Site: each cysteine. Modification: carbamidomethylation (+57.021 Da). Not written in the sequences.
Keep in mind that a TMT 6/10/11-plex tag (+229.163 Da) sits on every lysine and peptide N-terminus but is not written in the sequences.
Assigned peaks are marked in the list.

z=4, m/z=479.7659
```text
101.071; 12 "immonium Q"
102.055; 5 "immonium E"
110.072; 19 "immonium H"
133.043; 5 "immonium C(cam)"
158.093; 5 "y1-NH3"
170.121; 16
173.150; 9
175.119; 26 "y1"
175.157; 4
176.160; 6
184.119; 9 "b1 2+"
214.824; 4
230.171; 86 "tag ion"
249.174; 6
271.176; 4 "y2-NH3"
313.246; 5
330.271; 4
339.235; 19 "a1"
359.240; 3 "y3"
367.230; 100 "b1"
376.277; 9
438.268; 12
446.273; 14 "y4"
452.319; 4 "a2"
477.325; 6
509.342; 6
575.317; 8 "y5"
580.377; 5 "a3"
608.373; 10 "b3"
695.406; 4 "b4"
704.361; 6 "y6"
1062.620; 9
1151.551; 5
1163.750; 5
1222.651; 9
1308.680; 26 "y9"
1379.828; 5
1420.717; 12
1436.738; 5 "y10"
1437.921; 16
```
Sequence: HIQSCKEESALR (confidence 99%)
Modifications: only the fixed ones
Molecular formula: C75[13C]8H140N22[15N]2O25S
Monoisotopic mass: 1915.0351 Da
Explained intensity: 72%
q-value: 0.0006
From protein: Unconventional myosin-IXb (MYO9B, Q13459)
Organism: Homo sapiens
Order not shown by the fragments: C5-K6, A10-L11

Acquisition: Sampled organism(s): Homo sapiens. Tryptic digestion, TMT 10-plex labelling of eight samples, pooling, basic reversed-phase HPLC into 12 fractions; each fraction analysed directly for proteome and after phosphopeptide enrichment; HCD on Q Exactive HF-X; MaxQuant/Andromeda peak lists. Experimental condition: strain: iPSC line with NKX2-1 GFP and SFTPC tdTomato reporters; material: iPSC-derived alveolar epithelial type 2 cells; genotype: doxycycline-inducible KRAS G12D in AAVS1; extract: whole proteome; tmt mix: doxycycline vs vehicle. Digestion: trypsin. Acquisition was done on Q Exactive HF-X. Where isotope peaks gave a fragment's charge, it was converted to its singly charged m/z.